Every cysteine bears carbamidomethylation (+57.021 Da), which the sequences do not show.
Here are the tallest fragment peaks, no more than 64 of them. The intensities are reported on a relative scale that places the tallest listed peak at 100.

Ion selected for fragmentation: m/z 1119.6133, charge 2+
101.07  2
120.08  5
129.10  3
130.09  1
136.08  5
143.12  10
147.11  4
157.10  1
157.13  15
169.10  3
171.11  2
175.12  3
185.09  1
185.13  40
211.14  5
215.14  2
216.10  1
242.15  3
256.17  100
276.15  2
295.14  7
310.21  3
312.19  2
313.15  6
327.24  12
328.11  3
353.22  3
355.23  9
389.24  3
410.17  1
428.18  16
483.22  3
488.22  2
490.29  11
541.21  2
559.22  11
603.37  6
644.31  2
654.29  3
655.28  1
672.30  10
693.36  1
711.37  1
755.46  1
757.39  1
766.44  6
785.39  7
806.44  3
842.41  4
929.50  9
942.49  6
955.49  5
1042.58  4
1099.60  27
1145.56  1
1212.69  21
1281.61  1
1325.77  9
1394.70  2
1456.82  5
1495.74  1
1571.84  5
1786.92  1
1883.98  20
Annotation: 147.11 -> y1 +K, 276.15 -> y2 +E, 389.24 -> y3 +L, 490.29 -> y4 +T, 603.37 -> y5 +L, 766.44 -> y6 +Y, 929.50 -> y7 +Y, 1042.58 -> y8 +L, 1099.60 -> y9 +G, 1212.69 -> y10 +L, 1325.77 -> y11 +I, 1456.82 -> y12 +M, 1571.84 -> y13 +D, 1786.92 -> y15 +SQ, 1883.98 -> y16 +P, 942.49 -> y16 2+, 185.13 -> b2 +AI, 256.17 -> b3 +A, 355.23 -> b4 +V, 129.10 -> y1-H2O, 130.09 -> y1-NH3, 157.13 -> a2, 327.24 -> a4, 143.12 -> int AV-CO, 157.10 -> int PS-CO, 171.11 -> int AV, 185.09 -> int PS, 215.14 -> int LT, 216.10 -> int SQ, 295.14 -> int PSQ-H2O, 313.15 -> int PSQ, 428.18 -> int PSQD, 488.22 -> int QDMI, 559.22 -> int PSQDM, 672.30 -> int PSQDMI, 101.07 -> imm. Q, 136.08 -> imm. Y
Best hit: AIAVPSQDMILGLYYLTLEK (firm)
Modified residues: none | Elemental formula: C104H168N22O30S | Theoretical neutral mass: 2237.2017 Da | Precursor error: +4.6 ppm | Bond coverage: 17 of 19 | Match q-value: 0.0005 | Observed mass: 2237.212 Da

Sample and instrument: Proteins extracted in Laemmli buffer with DTT, sonication, 95 °C, then urea; SDS-PAGE in-gel tryptic digest; label-free nanoLC-MS/MS on C18 with Q Exactive HF, data-dependent top-20 HCD; X!Tandem search against metagenomes. Recorded for this sample: organism: microbial mat metagenome (Epsilon- and Gammaproteobacteria); material: filamentous microbial biofilm; setting: shallow-water marine gas vent, about 3 m depth; extract: total protein, Laemmli buffer and urea, in-gel trypsin digest; method: label-free nanoLC-MS/MS, C18, Q Exactive HF, data-dependent acquisition. Proteins were proteolysed with trypsin.